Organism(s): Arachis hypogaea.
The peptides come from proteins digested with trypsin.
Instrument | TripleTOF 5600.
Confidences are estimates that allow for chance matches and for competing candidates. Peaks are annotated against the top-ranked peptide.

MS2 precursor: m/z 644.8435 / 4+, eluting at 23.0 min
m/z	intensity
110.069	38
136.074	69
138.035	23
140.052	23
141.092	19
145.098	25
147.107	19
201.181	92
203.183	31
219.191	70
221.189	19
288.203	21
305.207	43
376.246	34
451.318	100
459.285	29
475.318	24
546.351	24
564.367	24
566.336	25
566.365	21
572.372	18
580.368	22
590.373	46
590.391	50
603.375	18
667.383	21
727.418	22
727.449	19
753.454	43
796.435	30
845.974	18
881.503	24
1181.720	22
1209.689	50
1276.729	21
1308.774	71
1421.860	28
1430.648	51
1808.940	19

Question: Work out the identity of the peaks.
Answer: [(451.318, "y1"), (136.074, "imm. Y"), (1209.689, "b8"), (590.373, "b3"), (753.454, "b4"), (376.246, "b1"), (796.435, "y4"), (459.285, "b2-H2O"), (566.336, "y2"), (881.503, "b5"), (667.383, "y3"), (572.372, "b3-H2O")]

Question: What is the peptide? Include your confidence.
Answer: (+304.21)-ATLYQNTLGGDGSVVETDK(+304.21)
Match confidence: near certain, 99%

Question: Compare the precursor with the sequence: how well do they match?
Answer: The error is -5.5 ppm, given a calculated m/z of 644.8470.

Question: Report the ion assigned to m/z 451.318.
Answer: The peak at m/z 451.318 is assigned to y1, which represents the last residue (K), charge 1+.

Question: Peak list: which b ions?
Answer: b1, b3, b4, b5 and b8.

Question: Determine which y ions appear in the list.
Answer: y1, y2, y3 and y4.